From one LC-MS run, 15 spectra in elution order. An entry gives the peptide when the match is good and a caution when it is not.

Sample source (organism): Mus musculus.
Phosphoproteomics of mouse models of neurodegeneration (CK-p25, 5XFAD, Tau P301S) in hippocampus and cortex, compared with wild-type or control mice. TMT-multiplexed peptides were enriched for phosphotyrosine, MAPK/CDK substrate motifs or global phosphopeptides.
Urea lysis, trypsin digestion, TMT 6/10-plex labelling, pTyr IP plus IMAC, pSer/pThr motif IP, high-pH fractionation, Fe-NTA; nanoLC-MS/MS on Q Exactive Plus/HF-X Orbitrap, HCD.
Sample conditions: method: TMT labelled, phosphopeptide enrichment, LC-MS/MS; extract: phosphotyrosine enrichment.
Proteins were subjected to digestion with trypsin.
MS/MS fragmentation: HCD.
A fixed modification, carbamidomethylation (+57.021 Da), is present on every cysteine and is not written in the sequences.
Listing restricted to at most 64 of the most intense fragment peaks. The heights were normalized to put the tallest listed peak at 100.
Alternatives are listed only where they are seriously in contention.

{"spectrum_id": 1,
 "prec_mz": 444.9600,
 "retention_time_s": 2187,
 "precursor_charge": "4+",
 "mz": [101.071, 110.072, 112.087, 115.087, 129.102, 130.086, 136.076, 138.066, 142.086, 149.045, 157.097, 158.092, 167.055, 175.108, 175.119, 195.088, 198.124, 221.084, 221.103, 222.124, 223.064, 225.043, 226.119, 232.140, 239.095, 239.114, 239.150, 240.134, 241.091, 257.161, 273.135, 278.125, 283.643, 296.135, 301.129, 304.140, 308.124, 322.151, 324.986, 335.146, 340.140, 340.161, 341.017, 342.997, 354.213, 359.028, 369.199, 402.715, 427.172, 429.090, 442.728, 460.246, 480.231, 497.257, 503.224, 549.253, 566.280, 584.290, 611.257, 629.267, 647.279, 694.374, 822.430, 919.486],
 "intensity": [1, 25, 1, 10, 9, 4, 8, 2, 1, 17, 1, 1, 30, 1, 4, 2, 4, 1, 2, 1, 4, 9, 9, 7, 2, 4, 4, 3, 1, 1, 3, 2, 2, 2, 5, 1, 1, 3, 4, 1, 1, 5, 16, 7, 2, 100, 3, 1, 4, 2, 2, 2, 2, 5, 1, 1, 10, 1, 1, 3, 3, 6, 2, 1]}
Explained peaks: 175.119 y1 +R, 232.140 y2 +G, 369.199 y3 +H, 497.257 y4 +Q, 340.161 b3 +TTH, 503.224 b4 +Y, 647.279 b6 +GS, 158.092 y1-NH3, 480.231 y4-NH3, 566.280 y5-H3PO4, 283.643 y5-H3PO4++, 694.374 y6-H3PO4, 822.430 y7-H3PO4, 919.486 y8-H3PO4, 460.246 y8-H3PO4++, 322.151 b3-H2O, 629.267 b6-H2O, 175.108 a2, 308.124 int YGS, 354.213 int PQK, 101.071 imm Q, 110.072 imm H, 112.087 imm R-NH3, 136.076 imm Y
Match: TTHYGSLPQKS(+79.97)QHGR
Match confidence: 99%
PTMs: phosphorylation on S11
Precursor error: +0.3 ppm
Share of listed intensity explained: 27%

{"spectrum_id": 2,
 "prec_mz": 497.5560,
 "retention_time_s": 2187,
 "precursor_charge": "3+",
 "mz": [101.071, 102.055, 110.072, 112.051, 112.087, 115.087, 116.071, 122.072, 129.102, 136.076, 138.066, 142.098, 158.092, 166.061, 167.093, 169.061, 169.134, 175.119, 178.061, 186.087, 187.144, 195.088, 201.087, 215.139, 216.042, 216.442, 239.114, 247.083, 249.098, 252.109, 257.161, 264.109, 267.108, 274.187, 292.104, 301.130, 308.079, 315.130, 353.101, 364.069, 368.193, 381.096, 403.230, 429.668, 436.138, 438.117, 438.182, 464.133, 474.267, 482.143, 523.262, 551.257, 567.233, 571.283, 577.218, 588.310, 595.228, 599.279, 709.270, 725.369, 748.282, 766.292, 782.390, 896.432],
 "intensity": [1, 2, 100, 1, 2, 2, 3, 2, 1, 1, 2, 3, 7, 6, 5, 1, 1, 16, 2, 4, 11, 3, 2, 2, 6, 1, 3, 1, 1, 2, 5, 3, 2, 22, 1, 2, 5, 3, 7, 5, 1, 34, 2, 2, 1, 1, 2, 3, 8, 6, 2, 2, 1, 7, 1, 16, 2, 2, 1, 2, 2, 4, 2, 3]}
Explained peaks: 175.119 y1 +R, 274.187 y2 +V, 403.230 y3 +E, 474.267 y4 +A, 588.310 y5 +N, 725.369 y6 +H, 782.390 y7 +G, 896.432 y8 +N, 381.096 b2 +Y(+79.97)H, 482.143 b3 +T, 595.228 b4 +I, 709.270 b5 +N, 766.292 b6 +G, 158.092 y1-NH3, 257.161 y2-NH3, 571.283 y5-NH3, 464.133 b3-H2O, 577.218 b4-H2O, 748.282 b6-H2O, 216.042 a1, 353.101 a2, 567.233 a4, 167.093 int GH-CO, 186.087 int NA, 187.144 int TI-CO, 195.088 int GH, 201.087 int AE, 215.139 int TI, 239.114 int HT, 252.109 int HN, 315.130 int NAE, 102.055 imm E, 110.072 imm H, 112.087 imm R-NH3, 136.076 imm Y
Match: Y(+79.97)HTINGHNAEVR
Match confidence: 99%
PTMs: phosphorylation on Y1
Precursor error: -0.1 ppm
Share of listed intensity explained: 83%

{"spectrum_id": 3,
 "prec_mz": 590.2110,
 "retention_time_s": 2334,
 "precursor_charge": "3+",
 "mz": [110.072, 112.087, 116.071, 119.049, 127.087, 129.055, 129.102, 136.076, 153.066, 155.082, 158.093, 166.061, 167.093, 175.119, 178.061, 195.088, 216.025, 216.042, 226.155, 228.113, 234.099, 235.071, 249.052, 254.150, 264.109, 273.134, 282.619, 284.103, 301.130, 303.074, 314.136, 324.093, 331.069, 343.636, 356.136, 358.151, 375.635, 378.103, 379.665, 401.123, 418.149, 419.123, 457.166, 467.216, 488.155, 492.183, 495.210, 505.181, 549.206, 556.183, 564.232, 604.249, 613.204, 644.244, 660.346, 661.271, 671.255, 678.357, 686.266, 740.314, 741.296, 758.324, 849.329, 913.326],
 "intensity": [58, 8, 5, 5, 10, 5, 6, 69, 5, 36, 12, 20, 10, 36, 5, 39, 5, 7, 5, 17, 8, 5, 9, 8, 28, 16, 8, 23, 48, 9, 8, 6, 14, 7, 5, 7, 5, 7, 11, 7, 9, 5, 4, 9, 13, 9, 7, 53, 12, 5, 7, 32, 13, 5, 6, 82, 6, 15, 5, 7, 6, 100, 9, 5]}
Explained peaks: 175.119 y1 +R, 418.149 y2 +Y(+79.97), 505.181 y3 +S, 604.249 y4 +V, 661.271 y5 +G, 758.324 y6 +P, 379.665 y6++, 301.130 b2 +YH, 358.151 b3 +G, 495.210 b4 +H, 158.093 y1-NH3, 401.123 y2-NH3, 488.155 y3-NH3, 644.244 y5-NH3, 740.314 y6-H2O, 741.296 y6-NH3, 564.232 b5-H3PO4, 282.619 b5-H3PO4++, 356.136 b6-H3PO4++, 913.326 b8-H3PO4, 457.166 b8-H3PO4++, 273.134 a2, 467.216 a4, 127.087 int PG-CO, 155.082 int PG, 167.093 int HG-CO, 195.088 int HG, 254.150 int PGV, 303.074 int SY(+79.97)-CO, 331.069 int SY(+79.97), 110.072 imm H, 112.087 imm R-NH3, 136.076 imm Y, 216.042 imm Y(ph)
Match: YHGHS(+79.97)M(+15.99)SDPGVSY(+79.97)R
Match confidence: 90%
Close rivals: YHGHSM(+15.99)S(+79.97)DPGVSY(+79.97)R (confidence 5%)
These differ only in where the modification sits.
PTMs: phosphorylation on S5, oxidation on M6 and phosphorylation on Y13
Precursor error: -0.1 ppm
Share of listed intensity explained: 74%

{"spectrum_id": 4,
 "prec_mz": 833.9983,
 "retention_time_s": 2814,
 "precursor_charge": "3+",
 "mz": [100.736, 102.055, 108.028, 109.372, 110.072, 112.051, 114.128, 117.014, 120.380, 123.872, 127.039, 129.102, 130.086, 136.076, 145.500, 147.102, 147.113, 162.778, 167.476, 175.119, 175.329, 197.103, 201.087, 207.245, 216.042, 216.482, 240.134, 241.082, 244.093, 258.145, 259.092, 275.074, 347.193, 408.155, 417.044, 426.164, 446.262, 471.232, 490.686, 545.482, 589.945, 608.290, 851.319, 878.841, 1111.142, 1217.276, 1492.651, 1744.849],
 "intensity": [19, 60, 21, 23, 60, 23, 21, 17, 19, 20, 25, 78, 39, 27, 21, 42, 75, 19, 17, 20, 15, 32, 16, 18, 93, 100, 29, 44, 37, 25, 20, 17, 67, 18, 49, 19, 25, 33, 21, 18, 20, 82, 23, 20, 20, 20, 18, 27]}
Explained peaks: 147.113 y1 +K, 347.193 y3 +AE, 446.262 y4 +V, 471.232 b4, 608.290 b5 +H, 851.319 b6 +Y(+79.97), 426.164 b6++, 490.686 b7++ +E, 129.102 y1-H2O, 130.086 y1-NH3, 258.145 y2-H2O, 197.103 b2-NH3, 244.093 int DGA, 102.055 imm E, 110.072 imm H, 136.076 imm Y, 216.042 imm Y(ph)
Match: GRQEHY(+79.97)EEEEDEEDGAAVAEK
Match confidence: 90%
PTMs: phosphorylation on Y6
Precursor error: +0.8 ppm
Share of listed intensity explained: 51%

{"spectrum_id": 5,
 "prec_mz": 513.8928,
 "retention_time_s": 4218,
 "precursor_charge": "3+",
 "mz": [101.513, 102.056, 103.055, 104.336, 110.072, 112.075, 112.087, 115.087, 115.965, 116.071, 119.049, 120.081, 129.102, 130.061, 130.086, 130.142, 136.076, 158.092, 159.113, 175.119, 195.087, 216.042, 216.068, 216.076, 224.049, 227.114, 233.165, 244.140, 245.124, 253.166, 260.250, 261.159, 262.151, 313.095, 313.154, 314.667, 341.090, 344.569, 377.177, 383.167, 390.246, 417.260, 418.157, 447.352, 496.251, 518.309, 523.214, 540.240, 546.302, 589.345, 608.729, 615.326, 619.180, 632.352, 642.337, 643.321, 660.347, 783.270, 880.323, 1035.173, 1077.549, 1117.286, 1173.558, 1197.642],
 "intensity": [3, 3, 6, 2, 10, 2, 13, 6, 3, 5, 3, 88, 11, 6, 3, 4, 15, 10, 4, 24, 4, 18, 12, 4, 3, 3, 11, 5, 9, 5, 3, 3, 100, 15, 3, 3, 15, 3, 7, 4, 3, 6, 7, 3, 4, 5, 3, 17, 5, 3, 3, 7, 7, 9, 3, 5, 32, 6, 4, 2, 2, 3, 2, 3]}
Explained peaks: 175.119 y1 +R, 262.151 y2 +S, 377.177 y3 +D, 540.240 y4 +Y, 783.270 y5 +Y(+79.97), 880.323 y6 +P, 261.159 b2 +FL, 417.260 b3 +R, 546.302 b4 +E, 660.347 b5 +N, 158.092 y1-NH3, 244.140 y2-H2O, 245.124 y2-NH3, 523.214 y4-NH3, 642.337 b5-H2O, 643.321 b5-NH3, 233.165 a2, 518.309 a4, 632.352 a5, 313.095 int PY(+79.97)-CO, 341.090 int PY(+79.97), 619.180 int PY(+79.97)YD, 102.056 imm E, 112.087 imm R-NH3, 120.081 imm F, 136.076 imm Y, 216.042 imm Y(ph)
Match: FLRENPY(+79.97)YDSR
Match confidence: 99%
PTMs: phosphorylation on Y7
Precursor error: +0.7 ppm
Share of listed intensity explained: 74%

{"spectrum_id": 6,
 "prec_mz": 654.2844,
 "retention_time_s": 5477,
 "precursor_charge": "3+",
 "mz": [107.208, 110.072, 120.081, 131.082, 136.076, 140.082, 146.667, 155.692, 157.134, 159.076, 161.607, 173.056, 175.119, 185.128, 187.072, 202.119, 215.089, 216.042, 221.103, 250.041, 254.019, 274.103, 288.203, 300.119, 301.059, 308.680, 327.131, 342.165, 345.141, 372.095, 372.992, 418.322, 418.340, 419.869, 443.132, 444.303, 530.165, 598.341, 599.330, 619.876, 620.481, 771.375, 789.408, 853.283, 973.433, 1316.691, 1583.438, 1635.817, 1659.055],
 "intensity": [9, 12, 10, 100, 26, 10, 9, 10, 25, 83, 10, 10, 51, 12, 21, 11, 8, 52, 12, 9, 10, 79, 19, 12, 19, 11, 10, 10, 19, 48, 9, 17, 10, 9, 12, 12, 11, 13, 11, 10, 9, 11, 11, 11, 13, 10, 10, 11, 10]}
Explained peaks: 175.119 y1 +R, 288.203 y2 +L, 444.303 y3 +R, 308.680 y5++ +GD, 159.076 b2 +SA, 274.103 b3 +D, 345.141 b4 +A, 598.341 y5-H2O, 599.330 y5-NH3, 771.375 y7-NH3, 973.433 y9-NH3, 327.131 b4-H2O, 131.082 a2, 157.134 int AL-CO, 173.056 int DG, 185.128 int AL, 187.072 int AD, 301.059 int GY(+79.97), 372.095 int AGY(+79.97), 443.132 int AGY(+79.97)A, 136.076 imm Y, 216.042 imm Y(ph)
Match: SADALAGY(+79.97)AASDGDGDRLR
Match confidence: 85%
PTMs: phosphorylation on Y8
Precursor error: -0.5 ppm
Share of listed intensity explained: 70%

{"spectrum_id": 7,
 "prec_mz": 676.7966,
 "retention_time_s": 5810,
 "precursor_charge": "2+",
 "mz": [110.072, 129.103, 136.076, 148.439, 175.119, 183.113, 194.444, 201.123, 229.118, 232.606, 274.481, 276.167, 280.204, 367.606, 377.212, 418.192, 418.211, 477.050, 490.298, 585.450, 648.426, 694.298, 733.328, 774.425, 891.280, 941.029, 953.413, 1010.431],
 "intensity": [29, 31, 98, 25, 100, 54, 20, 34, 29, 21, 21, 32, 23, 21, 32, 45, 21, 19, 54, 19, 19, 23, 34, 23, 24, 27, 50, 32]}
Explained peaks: 175.119 y1 +R, 276.167 y2 +T, 377.212 y3 +T, 490.298 y4 +I, 733.328 y5 +Y(+79.97), 953.413 y7 +GY, 1010.431 y8 +G, 229.118 b2 +LD, 201.123 a2, 136.076 imm Y
Match: LDNGGYY(+79.97)ITTR
Match confidence: 95%
PTMs: phosphorylation on Y7
Precursor error: -1.7 ppm
Share of listed intensity explained: 52%

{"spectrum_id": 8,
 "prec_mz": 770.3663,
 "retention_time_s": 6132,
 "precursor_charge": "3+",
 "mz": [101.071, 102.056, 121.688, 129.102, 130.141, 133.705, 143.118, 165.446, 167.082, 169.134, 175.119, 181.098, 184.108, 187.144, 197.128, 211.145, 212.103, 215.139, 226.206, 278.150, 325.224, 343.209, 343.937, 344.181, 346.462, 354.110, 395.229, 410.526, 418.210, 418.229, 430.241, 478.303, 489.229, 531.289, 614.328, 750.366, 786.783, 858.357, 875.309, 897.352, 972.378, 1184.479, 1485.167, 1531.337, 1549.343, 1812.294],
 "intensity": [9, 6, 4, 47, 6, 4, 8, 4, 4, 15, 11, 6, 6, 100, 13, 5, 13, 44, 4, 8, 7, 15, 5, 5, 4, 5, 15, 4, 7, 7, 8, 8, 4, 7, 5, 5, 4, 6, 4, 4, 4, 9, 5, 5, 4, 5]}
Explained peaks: 175.119 y1 +R, 343.209 y3 +PA, 430.241 y4 +S, 531.289 y5 +T, 215.139 b2 +TL, 344.181 b3 +E, 614.328 y6-CH4SO, 972.378 y8-CH4SO, 197.128 b2-H2O, 187.144 a2, 184.108 int PN-CO, 212.103 int PN, 325.224 int PVK, 395.229 int PPTV, 102.056 imm E
Match: TLEPVKPPTVPNDY(+79.97)M(+15.99)TSPAR
Match confidence: 55%
Close rivals: TLEPVKPPT(+79.97)VPNDYM(+15.99)TSPAR (confidence 30%)
These differ only in where the modification sits.

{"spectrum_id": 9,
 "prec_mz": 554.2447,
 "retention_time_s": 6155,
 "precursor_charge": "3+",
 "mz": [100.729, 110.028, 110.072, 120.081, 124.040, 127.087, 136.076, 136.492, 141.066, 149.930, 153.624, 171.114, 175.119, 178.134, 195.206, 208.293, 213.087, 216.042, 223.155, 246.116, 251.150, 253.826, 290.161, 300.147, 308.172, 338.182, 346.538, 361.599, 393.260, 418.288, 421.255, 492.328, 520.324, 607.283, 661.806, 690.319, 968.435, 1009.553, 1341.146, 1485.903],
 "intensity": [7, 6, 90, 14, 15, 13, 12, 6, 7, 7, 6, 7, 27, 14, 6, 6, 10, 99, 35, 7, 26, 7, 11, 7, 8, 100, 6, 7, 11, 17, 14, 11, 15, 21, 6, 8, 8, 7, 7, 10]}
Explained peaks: 175.119 y1 +R, 338.182 y2 +Y, 607.283 y5 +GPD, 251.150 b2 +HI, 308.172 b3 +G, 421.255 b4 +L, 520.324 b5 +V, 690.319 y6-CH4SO, 290.161 b3-H2O, 223.155 a2, 393.260 a4, 492.328 a5, 171.114 int IG, 213.087 int PD, 110.072 imm H, 136.076 imm Y, 216.042 imm Y(ph)
Match: HIGLVY(+79.97)SGM(+15.99)GPDYR
Match confidence: 70%
Close rivals: HIGLVYS(+79.97)GM(+15.99)GPDYR (confidence 30%)
These differ only in where the modification sits.

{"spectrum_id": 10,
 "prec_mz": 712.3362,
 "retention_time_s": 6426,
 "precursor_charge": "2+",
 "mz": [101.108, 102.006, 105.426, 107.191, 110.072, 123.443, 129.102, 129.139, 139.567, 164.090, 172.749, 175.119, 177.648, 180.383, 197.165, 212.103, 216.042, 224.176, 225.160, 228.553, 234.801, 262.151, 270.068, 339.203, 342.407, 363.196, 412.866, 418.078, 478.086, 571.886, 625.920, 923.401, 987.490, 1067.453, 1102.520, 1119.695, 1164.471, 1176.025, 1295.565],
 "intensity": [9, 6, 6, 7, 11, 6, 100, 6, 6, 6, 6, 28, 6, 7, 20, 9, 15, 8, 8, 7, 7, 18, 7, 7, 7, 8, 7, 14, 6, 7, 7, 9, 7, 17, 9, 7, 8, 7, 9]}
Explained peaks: 175.119 y1 +R, 262.151 y2 +S, 363.196 y3 +T, 923.401 y7, 1067.453 y9 +SG, 1295.565 y11 +LD, 1164.471 y10-H2O, 224.176 b2-H2O, 225.160 b2-NH3, 339.203 b3-H2O, 101.108 a1, 216.042 imm Y(ph)
Match: KLDSGGFY(+79.97)ITSR
Match confidence: 99%
PTMs: phosphorylation on Y8
Precursor error: +2.4 ppm
Share of listed intensity explained: 33%

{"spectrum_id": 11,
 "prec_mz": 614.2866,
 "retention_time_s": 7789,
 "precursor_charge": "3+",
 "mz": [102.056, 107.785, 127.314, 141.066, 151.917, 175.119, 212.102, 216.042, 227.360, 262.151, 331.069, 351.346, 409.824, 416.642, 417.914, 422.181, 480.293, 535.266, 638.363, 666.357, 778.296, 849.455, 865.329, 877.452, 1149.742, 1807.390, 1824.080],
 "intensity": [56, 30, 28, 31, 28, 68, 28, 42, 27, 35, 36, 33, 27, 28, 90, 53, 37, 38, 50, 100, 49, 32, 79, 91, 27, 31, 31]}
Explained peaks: 175.119 y1 +R, 262.151 y2 +S, 422.181 y3 +C, 535.266 y4 +I, 778.296 y5 +Y(+79.97), 865.329 y6 +S, 480.293 b4, 666.357 b6 +GE, 877.452 b8 +PN, 638.363 a6, 849.455 a8, 212.102 int PN, 331.069 int SY(+79.97), 102.056 imm E, 216.042 imm Y(ph)
Match: (-17.03)-QLVRGEPNVSY(+79.97)ICSR
Match confidence: 99%
PTMs: cyclisation to pyroglutamate on the N-terminus and phosphorylation on Y11
Precursor error: +2.2 ppm
Share of listed intensity explained: 66%

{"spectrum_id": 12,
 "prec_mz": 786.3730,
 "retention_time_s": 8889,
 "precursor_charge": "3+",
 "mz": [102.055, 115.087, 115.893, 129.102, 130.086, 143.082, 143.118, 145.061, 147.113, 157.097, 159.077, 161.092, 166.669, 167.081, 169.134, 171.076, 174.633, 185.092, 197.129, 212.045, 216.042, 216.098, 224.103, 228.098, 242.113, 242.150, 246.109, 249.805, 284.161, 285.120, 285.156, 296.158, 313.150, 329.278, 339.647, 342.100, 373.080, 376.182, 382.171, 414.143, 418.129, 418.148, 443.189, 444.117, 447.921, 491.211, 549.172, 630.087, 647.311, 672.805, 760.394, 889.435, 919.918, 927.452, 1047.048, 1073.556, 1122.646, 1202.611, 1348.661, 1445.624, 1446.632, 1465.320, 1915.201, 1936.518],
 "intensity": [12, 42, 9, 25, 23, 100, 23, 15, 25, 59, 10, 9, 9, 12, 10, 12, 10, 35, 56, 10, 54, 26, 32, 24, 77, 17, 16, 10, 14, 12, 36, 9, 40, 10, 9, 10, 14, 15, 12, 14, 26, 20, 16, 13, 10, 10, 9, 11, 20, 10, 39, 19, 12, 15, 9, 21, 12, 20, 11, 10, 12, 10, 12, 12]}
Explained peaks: 147.113 y1 +K, 376.182 y3 +ND, 491.211 y4 +D, 246.109 y4++, 647.311 y5 +R, 760.394 y6 +L, 889.435 y7 +E, 1073.556 y9 +AL, 1202.611 y10 +E, 1445.624 y11 +Y(+79.97), 143.082 b2 +AA, 242.150 b3 +V, 129.102 y1-H2O, 130.086 y1-NH3, 115.087 a2, 216.098 int SGA, 224.103 int PSG-H2O, 242.113 int PSG, 284.161 int VPS, 313.150 int PSGA, 414.143 int GIY(+79.97), 444.117 int Y(+79.97)EA, 102.055 imm E, 216.042 imm Y(ph), 1446.632 y11 iso1
Match: AAVPSGASTGIY(+79.97)EALELRDNDK
Match confidence: 90%
PTMs: phosphorylation on Y12
Precursor error: +1.0 ppm
Share of listed intensity explained: 53%

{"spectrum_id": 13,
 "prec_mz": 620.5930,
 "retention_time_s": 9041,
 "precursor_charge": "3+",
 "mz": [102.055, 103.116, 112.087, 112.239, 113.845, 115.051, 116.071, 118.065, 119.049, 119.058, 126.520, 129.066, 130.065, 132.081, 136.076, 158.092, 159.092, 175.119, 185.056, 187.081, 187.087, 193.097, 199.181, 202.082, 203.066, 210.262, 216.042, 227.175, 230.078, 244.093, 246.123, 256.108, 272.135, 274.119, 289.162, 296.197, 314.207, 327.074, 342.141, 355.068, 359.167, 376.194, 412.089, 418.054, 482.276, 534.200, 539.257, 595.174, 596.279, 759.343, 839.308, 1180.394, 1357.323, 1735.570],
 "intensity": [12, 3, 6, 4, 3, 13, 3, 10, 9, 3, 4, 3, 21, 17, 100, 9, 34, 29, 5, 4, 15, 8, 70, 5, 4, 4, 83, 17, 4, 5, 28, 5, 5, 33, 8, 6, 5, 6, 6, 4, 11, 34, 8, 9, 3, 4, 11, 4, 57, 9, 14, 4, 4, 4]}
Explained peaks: 175.119 y1 +R, 289.162 y2 +N, 376.194 y3 +S, 539.257 y4 +Y, 596.279 y5 +G, 839.308 y6 +Y(+79.97), 227.175 b2 +LI, 314.207 b3 +S, 158.092 y1-NH3, 272.135 y2-NH3, 359.167 y3-NH3, 1180.394 y9-NH3, 296.197 b3-H2O, 482.276 b4-H2O, 199.181 a2, 202.082 int SN, 230.078 int DN, 244.093 int NE, 246.123 int SW-CO, 256.108 int SW-H2O, 274.119 int SW, 102.055 imm E, 112.087 imm R-NH3, 136.076 imm Y, 159.092 imm W, 216.042 imm Y(ph)
Match: LISWYDNEY(+79.97)GYSNR
Match confidence: 95%
PTMs: phosphorylation on Y9
Precursor error: +0.4 ppm
Share of listed intensity explained: 76%

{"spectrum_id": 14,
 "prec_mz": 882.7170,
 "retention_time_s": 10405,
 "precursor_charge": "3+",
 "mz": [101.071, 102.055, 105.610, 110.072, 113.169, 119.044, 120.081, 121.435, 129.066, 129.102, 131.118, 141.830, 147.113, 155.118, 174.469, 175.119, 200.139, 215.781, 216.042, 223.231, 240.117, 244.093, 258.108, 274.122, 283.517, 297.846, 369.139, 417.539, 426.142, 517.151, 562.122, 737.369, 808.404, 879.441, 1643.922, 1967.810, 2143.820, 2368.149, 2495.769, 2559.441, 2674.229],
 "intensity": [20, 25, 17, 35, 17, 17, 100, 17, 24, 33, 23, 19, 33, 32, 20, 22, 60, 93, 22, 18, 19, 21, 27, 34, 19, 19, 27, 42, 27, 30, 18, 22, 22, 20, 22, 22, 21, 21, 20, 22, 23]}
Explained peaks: 147.113 y1 +K, 737.369 y7, 808.404 y8 +A, 879.441 y9 +A, 274.122 b2 +LC, 517.151 b3 +Y(+79.97), 129.102 y1-H2O, 101.071 imm Q, 102.055 imm E, 120.081 imm F, 216.042 imm Y(ph)
Match: LCY(+79.97)VALDFEQEM(+15.99)ATAASSSSLEK
Match confidence: 90%
PTMs: phosphorylation on Y3 and oxidation on M12
Precursor error: +0.5 ppm
Share of listed intensity explained: 32%

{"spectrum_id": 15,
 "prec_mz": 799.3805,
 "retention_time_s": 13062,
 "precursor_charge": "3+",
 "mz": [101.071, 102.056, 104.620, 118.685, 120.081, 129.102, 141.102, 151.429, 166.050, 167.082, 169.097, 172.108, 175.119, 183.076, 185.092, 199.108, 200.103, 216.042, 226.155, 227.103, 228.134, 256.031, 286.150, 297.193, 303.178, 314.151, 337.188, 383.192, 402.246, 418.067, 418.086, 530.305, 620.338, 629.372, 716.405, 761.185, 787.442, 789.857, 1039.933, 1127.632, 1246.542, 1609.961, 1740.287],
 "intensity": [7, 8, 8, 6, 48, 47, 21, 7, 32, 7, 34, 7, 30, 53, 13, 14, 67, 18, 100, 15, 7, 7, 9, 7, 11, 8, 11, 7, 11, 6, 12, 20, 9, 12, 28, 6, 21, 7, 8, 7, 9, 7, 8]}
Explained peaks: 175.119 y1 +R, 303.178 y2 +Q, 402.246 y3 +V, 530.305 y4 +Q, 629.372 y5 +V, 716.405 y6 +S, 787.442 y7 +A, 1246.542 y10 +SEY(+79.97), 200.103 b2 +AQ, 286.150 y2-NH3, 183.076 b2-NH3, 337.188 b7-NH3++, 172.108 a2, 141.102 int PA-CO, 167.082 int PS-H2O, 169.097 int PA, 185.092 int PS, 199.108 int PE-CO, 226.155 int PK, 227.103 int PE, 228.134 int VQ, 297.193 int APK, 620.338 int PAPKPE, 101.071 imm Q, 102.056 imm E, 120.081 imm F, 216.042 imm Y(ph)
Match: AQPAPKPEPSFSEY(+79.97)ASVQVQR
Match confidence: 75%
Close rivals: AQPAPKPEPSFS(+79.97)EYASVQVQR (confidence 10%)
These differ only in where the modification sits.